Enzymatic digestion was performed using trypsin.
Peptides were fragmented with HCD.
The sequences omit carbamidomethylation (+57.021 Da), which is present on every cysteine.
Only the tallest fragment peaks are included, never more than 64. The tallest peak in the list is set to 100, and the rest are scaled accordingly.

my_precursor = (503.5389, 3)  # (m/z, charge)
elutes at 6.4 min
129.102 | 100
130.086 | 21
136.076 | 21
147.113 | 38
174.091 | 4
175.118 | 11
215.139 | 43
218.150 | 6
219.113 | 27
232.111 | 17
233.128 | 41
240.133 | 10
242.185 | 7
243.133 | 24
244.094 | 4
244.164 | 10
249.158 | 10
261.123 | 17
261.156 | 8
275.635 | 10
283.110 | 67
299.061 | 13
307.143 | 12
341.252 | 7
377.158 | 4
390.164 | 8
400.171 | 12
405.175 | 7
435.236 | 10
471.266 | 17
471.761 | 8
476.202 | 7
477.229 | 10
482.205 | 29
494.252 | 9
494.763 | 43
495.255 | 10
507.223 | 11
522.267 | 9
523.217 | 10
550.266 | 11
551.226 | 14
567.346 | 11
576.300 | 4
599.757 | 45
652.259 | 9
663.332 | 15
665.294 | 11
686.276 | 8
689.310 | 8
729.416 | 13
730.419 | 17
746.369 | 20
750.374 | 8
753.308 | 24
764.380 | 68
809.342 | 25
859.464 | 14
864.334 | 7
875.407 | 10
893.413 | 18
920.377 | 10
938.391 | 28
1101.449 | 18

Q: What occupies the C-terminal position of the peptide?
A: K (lysine).

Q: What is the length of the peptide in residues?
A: Peptide length = 12 residues.

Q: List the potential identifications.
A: M[Oxidation]YPYEGSDDKCK (almost certain, 99%)

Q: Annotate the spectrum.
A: 147.113 = y1 +K | 307.143 = y2 +C | 435.236 = y3 +K | 550.266 = y4 +D | 275.635 = y4^2+ | 665.294 = y5 +D | 809.342 = y7 +GS | 405.175 = y7^2+ | 938.391 = y8 +E | 1101.449 = y9 +Y | 551.226 = y9^2+ | 599.757 = y10^2+ +P | 400.171 = y10^3+ | 129.102 = y1-H2O | 130.086 = y1-NH3 | 920.377 = y8-H2O | 507.223 = b4-CH4SO | 283.110 = a2 | 482.205 = p-CH4SO^3+ | 390.164 = int PYE | 136.076 = immonium Y